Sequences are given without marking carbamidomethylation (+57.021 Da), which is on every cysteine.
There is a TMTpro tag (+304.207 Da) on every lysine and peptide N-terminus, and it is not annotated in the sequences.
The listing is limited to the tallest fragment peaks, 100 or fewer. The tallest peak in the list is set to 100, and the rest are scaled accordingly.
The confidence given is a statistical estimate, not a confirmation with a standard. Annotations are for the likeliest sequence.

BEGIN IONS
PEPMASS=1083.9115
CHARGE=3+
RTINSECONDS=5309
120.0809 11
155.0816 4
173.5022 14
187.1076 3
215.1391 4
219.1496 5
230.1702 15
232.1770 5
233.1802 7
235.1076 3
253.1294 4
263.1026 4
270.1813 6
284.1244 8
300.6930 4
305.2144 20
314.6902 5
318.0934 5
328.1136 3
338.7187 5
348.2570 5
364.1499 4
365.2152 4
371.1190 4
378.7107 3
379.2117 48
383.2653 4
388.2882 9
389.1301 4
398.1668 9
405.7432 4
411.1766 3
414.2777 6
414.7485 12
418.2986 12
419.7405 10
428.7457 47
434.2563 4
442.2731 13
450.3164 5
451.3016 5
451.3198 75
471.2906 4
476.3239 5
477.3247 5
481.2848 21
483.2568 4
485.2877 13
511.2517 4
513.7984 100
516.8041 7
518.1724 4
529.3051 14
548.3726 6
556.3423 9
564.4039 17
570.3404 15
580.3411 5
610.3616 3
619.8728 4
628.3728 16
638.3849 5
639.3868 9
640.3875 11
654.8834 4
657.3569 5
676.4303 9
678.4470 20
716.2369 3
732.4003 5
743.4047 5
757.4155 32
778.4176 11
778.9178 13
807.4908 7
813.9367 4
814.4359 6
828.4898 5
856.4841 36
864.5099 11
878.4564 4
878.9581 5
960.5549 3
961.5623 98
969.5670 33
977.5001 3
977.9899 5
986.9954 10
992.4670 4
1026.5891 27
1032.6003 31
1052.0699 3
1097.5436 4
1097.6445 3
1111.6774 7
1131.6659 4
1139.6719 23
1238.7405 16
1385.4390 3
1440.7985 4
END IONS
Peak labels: y1 +K (451.3198) | y2 +L (564.4039) | y3 +N (678.4470) | y4 +E (807.4908) | y5 +G (864.5099) | y6 +P (961.5623) | y6^2 (481.2848) | y7 +A (1032.6003) | y7^2 (516.8041) | y8 +V (1131.6659) | b1 +H (442.2731) | b2 +S (529.3051) | b3 +V (628.3728) | b3^2 (314.6902) | b4 +E (757.4155) | b4^2 (379.2117) | b5 +V (856.4841) | b5^2 (428.7457) | b6 +L (969.5670) | b6^2 (485.2877) | b7 +G (1026.5891) | b7^2 (513.7984) | b8 +I (1139.6719) | b8^2 (570.3404) | b9 +V (1238.7405) | b9^2 (619.8728) | b11 +SD (1440.7985) | b12^2 +D (778.4176) | b13^2 +A (813.9367) | b14^2 +E (878.4564) | b3-18 (610.3616) | b5-18^2 (419.7405) | a1 (414.2777) | a5 (828.4898) | a8 (1111.6774) | int PG (155.0816) | int SV (187.1076) | int DF-28 (235.1076) | int DF (263.1026) | int VLG (270.1813) | int PGE (284.1244) | int SDD (318.0934) | int TDF (364.1499) | int VLGI (383.2653) | int SDDA (389.1301) | int PGEN (398.1668) | int PGENL (511.2517) | immonium F (120.0809) | whole tag (305.2144) | b12^2 isotope (778.9178) | b13^2 isotope (814.4359) | b14^2 isotope (878.9581)
Peptide call: HSVEVLGIVSDDAETDFVAPGENLK - 99%
Modified residues: only the fixed ones; Theoretical neutral mass: 3248.7062 Da; Share of listed intensity explained: 77%; Backbone bonds with an ion: 21 of 24; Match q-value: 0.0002; Stretches of unproven order: S10-D11, T15-F17

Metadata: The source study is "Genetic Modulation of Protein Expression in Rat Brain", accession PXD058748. This one is from Rattus norvegicus. Conditions of this sample: material: whole brain. Digestion enzyme: trypsin. Which instrument and fragmentation? Orbitrap Fusion and HCD.